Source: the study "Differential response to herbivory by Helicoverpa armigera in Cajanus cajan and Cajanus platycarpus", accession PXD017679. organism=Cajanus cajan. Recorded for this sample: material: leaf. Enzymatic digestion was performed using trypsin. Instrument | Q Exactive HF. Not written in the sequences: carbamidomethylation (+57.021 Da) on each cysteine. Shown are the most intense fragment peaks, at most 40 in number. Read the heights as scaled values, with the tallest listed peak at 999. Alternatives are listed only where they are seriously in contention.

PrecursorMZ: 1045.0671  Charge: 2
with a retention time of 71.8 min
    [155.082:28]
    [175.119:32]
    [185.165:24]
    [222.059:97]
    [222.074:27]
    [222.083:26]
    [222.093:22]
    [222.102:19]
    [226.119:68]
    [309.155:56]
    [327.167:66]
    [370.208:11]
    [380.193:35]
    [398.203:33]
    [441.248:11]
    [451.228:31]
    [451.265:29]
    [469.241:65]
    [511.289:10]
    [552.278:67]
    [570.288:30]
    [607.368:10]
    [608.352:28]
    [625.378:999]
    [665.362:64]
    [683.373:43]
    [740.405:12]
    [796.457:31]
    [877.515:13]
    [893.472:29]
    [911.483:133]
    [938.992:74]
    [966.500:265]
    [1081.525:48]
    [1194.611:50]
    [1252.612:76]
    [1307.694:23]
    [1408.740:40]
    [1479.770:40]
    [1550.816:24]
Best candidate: LVPGATAATLLDPEDPPQKR
P(correct): 99%
Elemental formula: C92H153N25O30
Mass error: -0.9 ppm
Matched intensity: 70%
Cleavages seen: 11 of 19
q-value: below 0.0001
Species: Cajanus cajan
Order not fixed by the main ion series: L1-V2, P3-T6, P13-E14, P16-K19
Identified fragments: [(155.082, "int(PG)"), (175.119, "y1"), (185.165, "a2"), (226.119, "int(PQ)"), (327.167, "int(PGAT)"), (398.203, "int(PGATA)"), (451.265, "int(PPQK)"), (469.241, "int(PGATAA)"), (608.352, "y5-NH3"), (625.378, "y5"), (740.405, "y6"), (877.515, "b10-H2O"), (938.992, "y18²⁺"), (966.500, "y8"), (1081.525, "y9"), (1194.611, "y10"), (1307.694, "y11"), (1408.740, "y12"), (1479.770, "y13"), (1550.816, "y14")]